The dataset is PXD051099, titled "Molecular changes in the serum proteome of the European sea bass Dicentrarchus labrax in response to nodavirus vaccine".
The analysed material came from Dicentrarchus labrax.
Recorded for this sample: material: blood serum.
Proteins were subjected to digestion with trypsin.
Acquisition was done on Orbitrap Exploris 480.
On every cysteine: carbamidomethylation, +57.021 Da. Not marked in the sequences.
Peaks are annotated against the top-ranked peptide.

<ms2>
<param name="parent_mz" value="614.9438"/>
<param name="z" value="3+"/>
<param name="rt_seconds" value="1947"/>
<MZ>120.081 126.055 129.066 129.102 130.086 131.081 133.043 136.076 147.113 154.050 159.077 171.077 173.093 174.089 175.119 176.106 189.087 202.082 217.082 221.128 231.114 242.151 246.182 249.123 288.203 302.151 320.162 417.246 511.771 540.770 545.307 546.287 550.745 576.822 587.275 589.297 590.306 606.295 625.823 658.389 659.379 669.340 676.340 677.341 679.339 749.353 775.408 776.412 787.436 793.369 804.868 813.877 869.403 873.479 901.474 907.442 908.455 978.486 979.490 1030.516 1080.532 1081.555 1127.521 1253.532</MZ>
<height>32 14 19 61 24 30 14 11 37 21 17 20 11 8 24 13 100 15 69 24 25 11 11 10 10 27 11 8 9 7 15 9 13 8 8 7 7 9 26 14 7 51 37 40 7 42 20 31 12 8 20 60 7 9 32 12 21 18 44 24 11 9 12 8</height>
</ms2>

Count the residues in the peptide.
It contains 15 residues.

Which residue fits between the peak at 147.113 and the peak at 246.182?
The gap equals 99.069 and corresponds to valine (V), which has a residue mass of 99.068.

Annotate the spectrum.
147.113 is y1+; 246.182 is y2+; 1080.532 is y8+; 540.770 is y8++; 625.823 is y10++; 669.340 is y11++; 749.353 is y12++; 813.877 is y13++; 217.082 is b2+; 129.102 is y1-H2O+; 130.086 is y1-NH3+; 804.868 is y13-H2O++; 189.087 is a2+; 133.043 is imm C(cam); 136.076 is imm Y

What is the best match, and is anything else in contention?
* SEECSGLEERYEQVK - 0.99

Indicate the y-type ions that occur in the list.
y1, y2, y8, y10, y11, y12 and y13.

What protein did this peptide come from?
B30.2/SPRY domain-containing protein (si:ch211-14a17.10, A0A8P4GA14), residues 442 to 456.

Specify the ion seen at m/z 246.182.
m/z 246.182 = y2+; the last 2 residues (VK), charge 1+.